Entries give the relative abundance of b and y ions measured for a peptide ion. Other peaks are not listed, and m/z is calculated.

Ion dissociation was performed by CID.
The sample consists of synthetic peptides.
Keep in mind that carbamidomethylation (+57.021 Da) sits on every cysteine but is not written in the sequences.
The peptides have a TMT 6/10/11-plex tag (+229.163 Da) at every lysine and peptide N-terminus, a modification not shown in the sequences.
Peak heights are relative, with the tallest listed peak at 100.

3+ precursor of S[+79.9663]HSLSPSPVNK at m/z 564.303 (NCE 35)
188.64 ... 1 y1++
311.13 ... 2 b3++
343.72 ... 100 y4++
367.68 ... 1 b4++
376.28 ... 24 y1
387.24 ... 7 y5++
397.17 ... 3 b1
411.19 ... 12 b5++
435.77 ... 74 y6++
459.72 ... 5 b6++
479.28 ... 58 y7++
490.32 ... 54 y2
503.23 ... 25 b7++
534.23 ... 12 b2
535.82 ... 14 y8++
579.34 ... 3 y9++
589.39 ... 11 y3
601.29 ... 27 b9++
621.26 ... 1 b3
647.87 ... 3 y10++
658.32 ... 9 b10++
686.44 ... 57 y4
734.34 ... 10 b4
773.47 ... 8 y5
821.38 ... 14 b5
870.52 ... 11 y6
918.43 ... 1 b6
957.56 ... 1 y7
1005.46 ... 5 b7

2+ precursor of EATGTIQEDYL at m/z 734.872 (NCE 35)
295.17 ... 10 y2
359.21 ... 13 b1
410.19 ... 6 y3
430.25 ... 26 b2
531.30 ... 19 b3
539.23 ... 13 y4
588.32 ... 55 b4
667.29 ... 52 y5
689.37 ... 26 b5
780.38 ... 6 y6
802.45 ... 100 b6
881.43 ... 3 y7
930.51 ... 48 b7
938.45 ... 13 y8
1039.49 ... 13 y9
1059.55 ... 23 b8
1110.53 ... 13 y10
1174.58 ... 94 b9

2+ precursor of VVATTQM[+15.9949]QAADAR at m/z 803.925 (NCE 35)
246.16 ... 60 y2
329.24 ... 40 b1
428.31 ... 40 b2
499.34 ... 20 b3
600.39 ... 20 b4
1108.51 ... 20 y10
1179.54 ... 40 y11
1278.61 ... 40 y12
1361.69 ... 100 b11

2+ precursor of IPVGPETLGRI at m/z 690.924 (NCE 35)
343.25 ... 35 b1
519.80 ... 3 y10++
539.38 ... 4 b3
559.36 ... 7 y5
596.40 ... 4 b4
625.38 ... 10 b10++
785.45 ... 3 y7
822.49 ... 5 b6
842.47 ... 7 y8
923.54 ... 2 b7
941.54 ... 2 y9
1036.62 ... 2 b8
1038.59 ... 100 y10